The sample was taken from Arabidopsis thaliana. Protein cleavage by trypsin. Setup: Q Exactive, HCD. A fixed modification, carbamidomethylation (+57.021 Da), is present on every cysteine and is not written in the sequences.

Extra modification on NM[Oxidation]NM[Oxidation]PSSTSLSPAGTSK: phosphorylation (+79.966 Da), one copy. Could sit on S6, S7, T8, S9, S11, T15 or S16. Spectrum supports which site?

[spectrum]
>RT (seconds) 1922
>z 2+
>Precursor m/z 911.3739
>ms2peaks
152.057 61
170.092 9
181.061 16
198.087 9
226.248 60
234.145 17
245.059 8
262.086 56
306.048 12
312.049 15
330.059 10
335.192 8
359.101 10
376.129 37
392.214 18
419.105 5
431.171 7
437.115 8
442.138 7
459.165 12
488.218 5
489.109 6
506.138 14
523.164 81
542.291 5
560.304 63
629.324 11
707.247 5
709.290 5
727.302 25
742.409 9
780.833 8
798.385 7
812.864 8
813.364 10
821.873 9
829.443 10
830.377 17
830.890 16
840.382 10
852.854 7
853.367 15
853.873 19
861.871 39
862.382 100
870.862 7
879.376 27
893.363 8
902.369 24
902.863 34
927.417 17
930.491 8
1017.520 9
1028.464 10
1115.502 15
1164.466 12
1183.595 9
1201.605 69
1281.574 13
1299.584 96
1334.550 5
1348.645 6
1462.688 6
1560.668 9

The modification lies on S11, hence NM[Oxidation]NM[Oxidation]PSSTSLS[Phospho]PAGTSK. Judged by y7 at 727.302 and y8 at 840.382, the fit is to S11 and not to S9. S11, not T8, is consistent with y7 at 727.302, y8 at 840.382 and y9 at 927.417. Localization to S11 is in line with y7 at 727.302, y9 at 927.417 and y10 at 1028.464; localization to S7 is not.

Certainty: near certain
Labelled peaks: 234.145 -> y2, 335.192 -> y3, 392.214 -> y4, 560.304 -> y6, 727.302 -> y7, 840.382 -> y8, 927.417 -> y9, 1028.464 -> y10, 1115.502 -> y11, 1299.584 -> y13, 1560.668 -> y15, 780.833 -> y15++, 262.086 -> b2, 376.129 -> b3, 523.164 -> b4, 707.247 -> b6, 542.291 -> y6-H2O, 629.324 -> y7-H3PO4, 709.290 -> y7-H2O, 742.409 -> y8-H3PO4, 829.443 -> y9-H3PO4, 930.491 -> y10-H3PO4, 1017.520 -> y11-H3PO4, 1201.605 -> y13-H3PO4, 1281.574 -> y13-H2O, 1348.645 -> y14-H3PO4, 1462.688 -> y15-H3PO4, 198.087 -> b2-CH4SO, 245.059 -> b2-NH3, 359.101 -> b3-NH3, 459.165 -> b4-CH4SO, 506.138 -> b4-NH3, 1164.466 -> b11-H3PO4, 862.382 -> p-H3PO4++, 879.376 -> p-CH4SO++, 902.369 -> p-H2O++, 902.863 -> p-NH3++